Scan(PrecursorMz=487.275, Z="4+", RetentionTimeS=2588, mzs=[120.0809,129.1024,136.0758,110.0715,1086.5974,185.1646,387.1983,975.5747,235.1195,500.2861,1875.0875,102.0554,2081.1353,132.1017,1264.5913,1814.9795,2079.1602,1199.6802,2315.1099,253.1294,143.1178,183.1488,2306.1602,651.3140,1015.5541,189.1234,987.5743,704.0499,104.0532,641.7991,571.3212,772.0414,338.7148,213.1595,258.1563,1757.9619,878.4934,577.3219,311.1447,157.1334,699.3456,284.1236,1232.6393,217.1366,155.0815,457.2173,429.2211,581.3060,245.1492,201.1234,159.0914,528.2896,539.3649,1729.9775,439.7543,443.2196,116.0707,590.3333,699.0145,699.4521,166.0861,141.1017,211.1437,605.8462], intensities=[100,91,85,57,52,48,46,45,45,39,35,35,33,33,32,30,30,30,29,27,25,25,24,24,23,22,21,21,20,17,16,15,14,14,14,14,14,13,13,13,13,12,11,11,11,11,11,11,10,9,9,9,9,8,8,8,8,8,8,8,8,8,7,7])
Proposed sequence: ARIVVHMAHALKPGEFGL, 90%
Modified residues: none
Explained intensity: 31%
Backbone bonds with an ion: 8 of 17
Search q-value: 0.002
Species: Mus musculus
Peaks accounted for: 120.0809 [imm. F], 110.0715 [imm. H], 1086.5974 [b10], 102.0554 [imm. E], 132.1017 [y1], 1814.9795 [b17], 1199.6802 [b11], 1015.5541 [b9], 189.1234 [y2], 104.0532 [imm. M], 338.7148 [b6 2+], 1757.9619 [b16], 878.4934 [b8], 284.1236 [int(PGE)], 539.3649 [b5], 439.7543 [b8 2+]

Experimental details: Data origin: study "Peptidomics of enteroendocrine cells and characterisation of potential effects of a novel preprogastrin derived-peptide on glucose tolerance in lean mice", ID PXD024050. The sample material stems from Mus musculus. Digestion protocol: none (no protease). MS/MS acquired on Q Exactive.